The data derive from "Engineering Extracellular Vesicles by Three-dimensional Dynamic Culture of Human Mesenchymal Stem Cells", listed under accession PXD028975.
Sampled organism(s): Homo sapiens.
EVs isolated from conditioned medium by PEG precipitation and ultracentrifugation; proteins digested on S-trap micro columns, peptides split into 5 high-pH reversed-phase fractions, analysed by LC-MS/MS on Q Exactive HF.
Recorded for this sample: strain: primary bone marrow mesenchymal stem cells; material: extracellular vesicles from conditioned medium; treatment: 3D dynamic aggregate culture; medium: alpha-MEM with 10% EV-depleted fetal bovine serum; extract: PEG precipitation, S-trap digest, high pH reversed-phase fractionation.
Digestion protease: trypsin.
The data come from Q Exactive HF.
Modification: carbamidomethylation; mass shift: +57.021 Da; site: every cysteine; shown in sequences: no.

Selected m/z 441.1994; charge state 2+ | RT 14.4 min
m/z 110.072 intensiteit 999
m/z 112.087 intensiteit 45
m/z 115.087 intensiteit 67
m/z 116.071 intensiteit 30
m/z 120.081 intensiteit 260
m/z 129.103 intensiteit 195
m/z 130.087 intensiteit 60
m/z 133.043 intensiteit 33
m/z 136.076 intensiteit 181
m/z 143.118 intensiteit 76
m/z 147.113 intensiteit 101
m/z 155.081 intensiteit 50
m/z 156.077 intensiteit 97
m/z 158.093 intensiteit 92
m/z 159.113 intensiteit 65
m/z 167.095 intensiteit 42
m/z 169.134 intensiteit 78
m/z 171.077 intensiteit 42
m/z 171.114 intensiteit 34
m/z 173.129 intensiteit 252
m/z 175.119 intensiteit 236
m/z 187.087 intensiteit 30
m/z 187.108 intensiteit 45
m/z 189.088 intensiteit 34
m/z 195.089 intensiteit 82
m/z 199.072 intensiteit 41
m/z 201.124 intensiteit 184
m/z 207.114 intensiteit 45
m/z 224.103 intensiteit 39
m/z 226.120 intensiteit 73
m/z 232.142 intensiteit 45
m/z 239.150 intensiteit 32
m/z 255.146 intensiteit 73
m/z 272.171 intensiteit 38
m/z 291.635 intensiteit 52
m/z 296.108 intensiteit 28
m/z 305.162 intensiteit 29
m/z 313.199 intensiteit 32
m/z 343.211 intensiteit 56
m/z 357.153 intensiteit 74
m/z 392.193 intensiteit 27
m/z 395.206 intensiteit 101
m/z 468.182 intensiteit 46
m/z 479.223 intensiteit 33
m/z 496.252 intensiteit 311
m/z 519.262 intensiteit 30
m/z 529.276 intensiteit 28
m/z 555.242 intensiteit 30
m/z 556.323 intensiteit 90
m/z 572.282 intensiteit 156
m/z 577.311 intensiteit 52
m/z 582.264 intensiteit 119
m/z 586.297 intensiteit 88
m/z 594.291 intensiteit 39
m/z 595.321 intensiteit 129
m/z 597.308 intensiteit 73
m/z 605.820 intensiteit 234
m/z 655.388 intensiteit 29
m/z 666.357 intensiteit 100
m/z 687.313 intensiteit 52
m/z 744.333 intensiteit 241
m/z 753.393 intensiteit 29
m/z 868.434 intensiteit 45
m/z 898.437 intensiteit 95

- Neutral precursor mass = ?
  In daltons, 880.384, from (m/z − 1.00728) × 2.

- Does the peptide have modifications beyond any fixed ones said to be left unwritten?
  No, none.

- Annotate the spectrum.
  175.12 is y1, 572.28 is y4, 687.31 is y5, 744.33 is y6, 195.09 is b2, 158.09 is y1-NH3, 305.16 is y2-NH3, 392.19 is y3-NH3, 167.10 is a2, 110.07 is H immonium, 112.09 is R-NH3 immonium, 120.08 is F immonium, 136.08 is Y immonium

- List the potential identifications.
  HGDYSFR
Confidence: 0.95

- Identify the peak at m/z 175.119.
  The identity of the m/z 175.119 peak is y1: the last residue (R), charge 1+.

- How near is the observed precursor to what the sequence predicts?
  Taking 441.1987 as the calculated m/z, the error equals +1.7 ppm.

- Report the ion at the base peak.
  At m/z 110.072: H immonium, corresponding to the immonium ion of histidine.